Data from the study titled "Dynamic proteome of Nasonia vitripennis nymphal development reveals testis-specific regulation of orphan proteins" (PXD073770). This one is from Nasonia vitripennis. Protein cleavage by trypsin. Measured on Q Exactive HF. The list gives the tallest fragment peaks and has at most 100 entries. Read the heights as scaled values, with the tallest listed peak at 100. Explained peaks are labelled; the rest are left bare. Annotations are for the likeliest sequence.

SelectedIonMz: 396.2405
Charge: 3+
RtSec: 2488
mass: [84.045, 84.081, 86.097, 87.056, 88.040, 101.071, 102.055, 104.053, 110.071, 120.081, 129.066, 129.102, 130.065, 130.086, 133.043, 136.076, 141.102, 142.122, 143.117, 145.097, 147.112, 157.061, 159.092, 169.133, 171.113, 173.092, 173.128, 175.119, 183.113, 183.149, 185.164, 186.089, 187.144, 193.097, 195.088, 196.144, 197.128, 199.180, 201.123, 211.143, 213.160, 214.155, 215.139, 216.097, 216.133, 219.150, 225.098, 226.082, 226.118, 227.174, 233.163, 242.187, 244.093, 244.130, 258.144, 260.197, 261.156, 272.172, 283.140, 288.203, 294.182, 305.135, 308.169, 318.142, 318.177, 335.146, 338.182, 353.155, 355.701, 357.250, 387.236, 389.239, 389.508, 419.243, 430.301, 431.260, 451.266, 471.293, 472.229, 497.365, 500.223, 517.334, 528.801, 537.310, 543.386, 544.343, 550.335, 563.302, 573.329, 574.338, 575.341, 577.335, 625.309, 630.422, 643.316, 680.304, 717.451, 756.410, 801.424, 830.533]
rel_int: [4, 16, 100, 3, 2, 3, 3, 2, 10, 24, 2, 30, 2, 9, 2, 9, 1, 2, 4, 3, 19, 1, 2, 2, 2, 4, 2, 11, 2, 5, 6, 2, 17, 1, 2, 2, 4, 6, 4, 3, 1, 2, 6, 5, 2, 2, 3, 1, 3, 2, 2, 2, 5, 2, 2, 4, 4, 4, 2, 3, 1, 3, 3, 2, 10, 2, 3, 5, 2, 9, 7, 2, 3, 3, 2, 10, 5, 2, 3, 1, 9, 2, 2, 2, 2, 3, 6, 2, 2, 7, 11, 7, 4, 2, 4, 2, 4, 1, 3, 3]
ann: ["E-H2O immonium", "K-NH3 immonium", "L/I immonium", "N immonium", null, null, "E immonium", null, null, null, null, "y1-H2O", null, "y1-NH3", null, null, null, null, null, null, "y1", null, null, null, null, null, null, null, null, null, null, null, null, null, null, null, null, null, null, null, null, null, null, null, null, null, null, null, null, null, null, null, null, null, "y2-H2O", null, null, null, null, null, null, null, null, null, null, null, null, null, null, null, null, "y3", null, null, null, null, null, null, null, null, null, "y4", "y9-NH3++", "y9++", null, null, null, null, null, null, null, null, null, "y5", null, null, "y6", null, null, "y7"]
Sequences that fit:
* INELSIKIEK (confident)
PTMs: none; Chemical formula: C53H95N13O17; Matched intensity: 38%; Protein: T-complex protein 1 subunit eta (A0A7M6UCQ1); Precursor neutral mass: 1185.700 Da
Probable co-eluting peptide: HSQFIGYPIK [z=3] - b2 225.098, y2 260.197, b3 353.155, y3 357.250, b4 500.223, y5 577.335